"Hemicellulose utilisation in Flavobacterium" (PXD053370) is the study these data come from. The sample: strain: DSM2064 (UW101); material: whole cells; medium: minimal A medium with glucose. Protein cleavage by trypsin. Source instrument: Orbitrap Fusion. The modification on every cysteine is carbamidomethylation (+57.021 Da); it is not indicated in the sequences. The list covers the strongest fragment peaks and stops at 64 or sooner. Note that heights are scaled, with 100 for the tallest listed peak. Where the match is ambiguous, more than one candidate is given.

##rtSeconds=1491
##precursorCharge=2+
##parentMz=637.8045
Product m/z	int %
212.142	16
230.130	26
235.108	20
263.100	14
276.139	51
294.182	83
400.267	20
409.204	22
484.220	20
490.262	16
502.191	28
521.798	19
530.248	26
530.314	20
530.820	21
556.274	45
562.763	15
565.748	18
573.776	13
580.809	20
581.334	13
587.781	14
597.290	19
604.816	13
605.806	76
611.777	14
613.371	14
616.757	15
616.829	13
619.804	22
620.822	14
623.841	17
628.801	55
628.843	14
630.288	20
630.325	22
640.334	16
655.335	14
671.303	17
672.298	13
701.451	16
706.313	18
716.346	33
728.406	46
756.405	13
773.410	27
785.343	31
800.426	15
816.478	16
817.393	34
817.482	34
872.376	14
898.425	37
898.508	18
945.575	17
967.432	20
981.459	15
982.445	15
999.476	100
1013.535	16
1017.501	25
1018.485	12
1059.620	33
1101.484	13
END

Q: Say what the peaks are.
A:
y2 +FK 294.18
y3 +D 409.20
y4 +F 556.27
y5 +D 671.30
y6 +N 785.34
y7 +L 898.43
y8 +T 999.48
b2 +M(+15.99)K 276.14
b4 +TL 490.26
y8-H2O 981.46
y8-NH3 982.45
b6-CH4SO 655.34
precursor-CH4SO++ 605.81
precursor-H2O++ 628.80

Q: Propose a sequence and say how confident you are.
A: {"M(+15.99)KTLNDFDFK": "99%"}

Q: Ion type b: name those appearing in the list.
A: b2 and b4.

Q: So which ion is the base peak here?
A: What appears at m/z 999.476 is y8, namely the last 8 residues (TLNDFDFK), charge 1+.

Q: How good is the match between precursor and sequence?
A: Using the theoretical m/z of 637.8079, one obtains an error of -5.4 ppm.